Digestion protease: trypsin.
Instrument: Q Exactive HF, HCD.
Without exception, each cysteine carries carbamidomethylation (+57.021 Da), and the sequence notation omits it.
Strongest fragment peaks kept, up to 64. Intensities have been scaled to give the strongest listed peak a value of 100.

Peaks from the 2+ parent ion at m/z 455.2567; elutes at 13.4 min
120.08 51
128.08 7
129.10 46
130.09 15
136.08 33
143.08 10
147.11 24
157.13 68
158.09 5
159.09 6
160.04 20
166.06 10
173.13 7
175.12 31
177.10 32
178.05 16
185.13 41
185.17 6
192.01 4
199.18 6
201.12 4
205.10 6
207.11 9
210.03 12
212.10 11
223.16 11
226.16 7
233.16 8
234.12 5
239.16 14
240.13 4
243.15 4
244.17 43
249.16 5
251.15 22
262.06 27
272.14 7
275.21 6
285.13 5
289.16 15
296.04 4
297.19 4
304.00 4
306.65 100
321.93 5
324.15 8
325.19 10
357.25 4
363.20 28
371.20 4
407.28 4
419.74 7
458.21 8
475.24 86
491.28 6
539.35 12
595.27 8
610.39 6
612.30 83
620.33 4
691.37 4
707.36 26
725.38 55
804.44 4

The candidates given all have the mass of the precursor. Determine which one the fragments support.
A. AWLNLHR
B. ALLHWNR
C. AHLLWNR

Answer: B

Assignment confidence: 0.99
Explained peaks: a2+ at 157.13, y1-NH3+ at 158.09, imm W at 159.09, y1+ at 175.12, b2+ at 185.13, int. LH-CO at 223.16, int. LH at 251.15, y2-NH3+ at 272.14, y2+ at 289.16, y4++ at 306.65, int. HW at 324.15, y5++ at 363.20, y6++ at 419.74, y3-NH3+ at 458.21, y3+ at 475.24, y4-NH3+ at 595.27, y4+ at 612.30, y5+ at 725.38